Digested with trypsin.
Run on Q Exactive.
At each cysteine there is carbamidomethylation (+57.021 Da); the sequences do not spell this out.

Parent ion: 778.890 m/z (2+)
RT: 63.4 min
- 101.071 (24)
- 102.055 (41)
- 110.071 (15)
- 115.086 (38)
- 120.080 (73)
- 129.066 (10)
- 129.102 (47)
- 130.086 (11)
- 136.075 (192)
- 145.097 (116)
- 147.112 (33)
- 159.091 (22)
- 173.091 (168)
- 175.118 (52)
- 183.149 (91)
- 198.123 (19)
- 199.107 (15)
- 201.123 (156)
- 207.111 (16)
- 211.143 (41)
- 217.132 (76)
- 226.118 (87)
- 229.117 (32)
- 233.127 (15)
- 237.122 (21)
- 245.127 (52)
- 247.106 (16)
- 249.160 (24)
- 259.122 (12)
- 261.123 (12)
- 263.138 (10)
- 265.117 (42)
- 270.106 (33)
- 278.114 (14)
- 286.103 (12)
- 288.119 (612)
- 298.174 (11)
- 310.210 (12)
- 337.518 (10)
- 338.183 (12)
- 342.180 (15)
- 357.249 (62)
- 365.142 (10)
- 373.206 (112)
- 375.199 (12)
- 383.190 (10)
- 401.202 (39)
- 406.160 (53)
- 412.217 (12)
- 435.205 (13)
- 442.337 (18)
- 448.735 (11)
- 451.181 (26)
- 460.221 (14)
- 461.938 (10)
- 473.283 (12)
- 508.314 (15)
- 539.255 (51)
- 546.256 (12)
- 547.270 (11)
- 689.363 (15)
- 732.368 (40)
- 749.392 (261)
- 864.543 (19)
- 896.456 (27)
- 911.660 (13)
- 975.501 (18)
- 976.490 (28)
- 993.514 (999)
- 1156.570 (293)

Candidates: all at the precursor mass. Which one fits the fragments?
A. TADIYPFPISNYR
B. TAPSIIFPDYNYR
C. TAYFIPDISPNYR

Answer: A
The number of matched b and y ions is 12 for A, 3 for B and 5 for C.

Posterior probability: 0.99
Assigned peaks: 175.118: y1 | 338.183: y2 | 539.255: y4 | 749.392: y6 | 375.199: y6++ | 896.456: y7 | 448.735: y7++ | 993.514: y8 | 1156.570: y9 | 173.091: b2 | 288.119: b3 | 401.202: b4 | 732.368: y6-NH3 | 975.501: y8-H2O | 976.490: y8-NH3 | 270.106: b3-H2O | 383.190: b4-H2O | 546.256: b5-H2O | 145.097: a2 | 373.206: a4 | 183.149: PI-CO internal | 201.123: IS internal | 211.143: PI internal | 217.132: PF-CO internal | 229.117: DI internal | 233.127: YP-CO internal | 245.127: PF internal | 261.123: YP internal | 278.114: NY internal | 298.174: PIS internal | 342.180: PFP internal | 365.142: SNY internal | 412.217: PISN internal | 120.080: imm F | 136.075: imm Y